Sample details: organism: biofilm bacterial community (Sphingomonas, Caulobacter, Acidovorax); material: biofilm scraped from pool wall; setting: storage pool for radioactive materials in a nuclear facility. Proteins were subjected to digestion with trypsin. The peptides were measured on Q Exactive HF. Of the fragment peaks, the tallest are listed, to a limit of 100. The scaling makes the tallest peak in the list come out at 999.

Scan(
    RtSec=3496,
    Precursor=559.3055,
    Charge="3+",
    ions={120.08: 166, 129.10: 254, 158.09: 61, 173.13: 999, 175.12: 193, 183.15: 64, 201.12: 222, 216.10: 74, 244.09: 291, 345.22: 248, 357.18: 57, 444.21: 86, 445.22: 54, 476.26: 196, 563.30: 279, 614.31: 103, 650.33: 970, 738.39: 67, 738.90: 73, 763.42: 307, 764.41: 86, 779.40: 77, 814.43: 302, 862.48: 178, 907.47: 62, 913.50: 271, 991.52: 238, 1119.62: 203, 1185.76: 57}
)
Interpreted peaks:
* 175.12 = y_1 +R
* 345.22 = y_3 +GL
* 476.26 = y_4 +M
* 563.30 = y_5 +S
* 650.33 = y_6 +S
* 763.42 = y_7 +L
* 862.48 = y_8 +V
* 991.52 = y_9 +E
* 1119.62 = y_10 +K
* 738.39 = y_13^2 +NEI
* 201.12 = b_2 +SL
* 444.21 = b_4 +NE
* 814.43 = b_7 +IKE
* 913.50 = b_8 +V
* 158.09 = y_1-NH3
* 173.13 = a_2
* 216.10 = NE-CO internal
* 244.09 = NE internal
* 357.18 = LNE internal
Sequence: SLNEIKEVLSSMGLR
Probability correct: 99%
Modified residues: none; Calculated monoisotopic mass: 1674.8975 Da; Error: -1.7 ppm; Share of listed intensity explained: 84%; Bonds covered: 11 of 14; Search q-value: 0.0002; Measured neutral mass: 1674.895 Da; Order not fixed by the main ion series: S1-L2, N3-E4, G13-L14